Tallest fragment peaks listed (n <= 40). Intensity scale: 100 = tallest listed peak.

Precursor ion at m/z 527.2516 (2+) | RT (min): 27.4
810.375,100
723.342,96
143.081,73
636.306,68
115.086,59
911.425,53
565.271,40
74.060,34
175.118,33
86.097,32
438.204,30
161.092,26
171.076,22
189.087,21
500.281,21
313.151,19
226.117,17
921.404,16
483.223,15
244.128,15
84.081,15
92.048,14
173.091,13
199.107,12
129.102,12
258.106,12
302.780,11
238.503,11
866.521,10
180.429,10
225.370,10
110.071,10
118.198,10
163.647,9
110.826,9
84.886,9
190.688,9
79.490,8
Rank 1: AATSSANFER
Certainty: near certain, 99%
Molecular formula: C43H68N14O17
Bonds covered: 6 of 9
Order taken from the database: N7-E9
Assignments: 74.06 [Imm-T], 115.09 [a2], 143.08 [b2], 161.09 [internal TS-CO], 171.08 [internal TS-H2O], 173.09 [internal AT], 175.12 [y1], 189.09 [internal TS], 226.12 [b3-H2O], 244.13 [b3], 313.15 [b4-H2O], 483.22 [y9-NH3++], 565.27 [y4], 636.31 [y5], 723.34 [y6], 810.38 [y7], 911.43 [y8]

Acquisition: Conditions of this sample: organism: bacterioplankton community (unclassified bacteria); material: seawater, 0.2-3 µm filter fraction (free-living bacteria); setting: coastal North Sea, 1 m depth, spring phytoplankton bloom; time: sampling day 7; time of day: 9 pm (late); fraction: gel slice 20. The digestion used trypsin. The instrument was Q Exactive, and the fragmentation method was HCD.